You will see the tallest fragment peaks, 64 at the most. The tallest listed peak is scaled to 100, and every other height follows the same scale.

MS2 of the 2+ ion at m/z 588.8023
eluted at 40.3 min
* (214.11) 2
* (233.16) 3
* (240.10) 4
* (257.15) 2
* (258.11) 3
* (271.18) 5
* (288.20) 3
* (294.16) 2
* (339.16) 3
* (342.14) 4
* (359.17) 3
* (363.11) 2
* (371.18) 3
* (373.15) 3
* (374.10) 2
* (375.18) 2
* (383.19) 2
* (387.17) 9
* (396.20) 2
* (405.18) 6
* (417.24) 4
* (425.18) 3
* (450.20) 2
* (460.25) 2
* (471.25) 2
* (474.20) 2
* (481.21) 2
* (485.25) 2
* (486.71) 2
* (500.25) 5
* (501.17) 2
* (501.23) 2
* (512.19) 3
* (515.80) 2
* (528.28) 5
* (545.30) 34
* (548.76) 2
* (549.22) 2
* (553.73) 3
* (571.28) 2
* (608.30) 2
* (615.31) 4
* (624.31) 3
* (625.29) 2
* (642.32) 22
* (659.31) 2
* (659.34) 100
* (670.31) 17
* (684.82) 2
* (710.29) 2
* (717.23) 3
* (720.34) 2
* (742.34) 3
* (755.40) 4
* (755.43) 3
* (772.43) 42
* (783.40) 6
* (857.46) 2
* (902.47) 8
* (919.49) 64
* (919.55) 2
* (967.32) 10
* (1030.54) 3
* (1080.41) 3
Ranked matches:
#1 EQFINGAEIR, probability 0.99
PTMs: none | Calculated mass: 1175.5935 Da | Precursor mass error: -2.9 ppm | Bonds covered: 6 of 9 | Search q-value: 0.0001 | Precursor neutral mass: 1175.590 Da | Residues the ladder does not order: E1-Q2, G6-A7, I9-R10
Matched peaks: 240.10 -> b2-H2O | 258.11 -> b2 | 271.18 -> y2-NH3 | 288.20 -> y2 | 387.17 -> b3-H2O | 405.18 -> b3 | 417.24 -> y3 | 460.25 -> y8++ | 471.25 -> y4-NH3 | 500.25 -> b4-H2O | 501.23 -> b4-NH3 | 528.28 -> y5-NH3 | 545.30 -> y5 | 642.32 -> y6-NH3 | 659.34 -> y6 | 742.34 -> b7-H2O | 755.40 -> y7-NH3 | 772.43 -> y7 | 902.47 -> y8-NH3 | 919.49 -> y8

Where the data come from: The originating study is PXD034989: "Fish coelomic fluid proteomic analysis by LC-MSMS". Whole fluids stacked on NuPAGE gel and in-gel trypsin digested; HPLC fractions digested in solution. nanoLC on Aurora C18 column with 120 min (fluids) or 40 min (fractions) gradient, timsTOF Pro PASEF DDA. Cleaved with trypsin. Measurements were performed with timsTOF Pro as the instrument.